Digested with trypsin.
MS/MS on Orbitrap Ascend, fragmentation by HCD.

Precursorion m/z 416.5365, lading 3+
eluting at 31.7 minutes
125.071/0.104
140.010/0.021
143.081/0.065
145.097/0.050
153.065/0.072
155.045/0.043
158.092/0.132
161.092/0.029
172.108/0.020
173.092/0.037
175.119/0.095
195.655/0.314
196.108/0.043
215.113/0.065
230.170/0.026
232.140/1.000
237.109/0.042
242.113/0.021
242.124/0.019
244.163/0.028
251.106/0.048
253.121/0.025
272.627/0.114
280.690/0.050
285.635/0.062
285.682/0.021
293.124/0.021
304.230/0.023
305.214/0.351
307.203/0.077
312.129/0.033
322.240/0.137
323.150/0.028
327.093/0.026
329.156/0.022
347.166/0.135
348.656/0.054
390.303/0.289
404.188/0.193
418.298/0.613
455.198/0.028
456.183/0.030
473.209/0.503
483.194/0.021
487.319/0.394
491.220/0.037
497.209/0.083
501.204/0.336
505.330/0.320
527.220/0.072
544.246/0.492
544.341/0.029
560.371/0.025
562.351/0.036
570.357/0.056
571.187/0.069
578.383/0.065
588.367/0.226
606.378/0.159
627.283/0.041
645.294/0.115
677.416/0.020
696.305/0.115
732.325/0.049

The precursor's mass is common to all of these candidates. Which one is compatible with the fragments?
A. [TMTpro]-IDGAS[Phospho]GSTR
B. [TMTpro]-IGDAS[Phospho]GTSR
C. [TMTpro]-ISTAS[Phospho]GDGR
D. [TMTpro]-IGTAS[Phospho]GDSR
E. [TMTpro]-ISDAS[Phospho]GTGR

Choice C, [TMTpro]-ISTAS[Phospho]GDGR.

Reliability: high
Fragment ions: 175.119 y1, 232.140 y2, 347.166 y3, 404.188 y4, 571.187 y5, 418.298 b1, 505.330 b2, 606.378 b3, 677.416 b4, 158.092 y1-NH3, 215.113 y2-NH3, 329.156 y3-H2O, 473.209 y5-H3PO4, 237.109 y5-H3PO4(2+), 544.246 y6-H3PO4, 272.627 y6-H3PO4(2+), 645.294 y7-H3PO4, 323.150 y7-H3PO4(2+), 732.325 y8-H3PO4, 487.319 b2-H2O, 588.367 b3-H2O, 390.303 a1, 578.383 a3, 145.097 TA-CO internal, 173.092 TA internal, 305.214 cleaved tag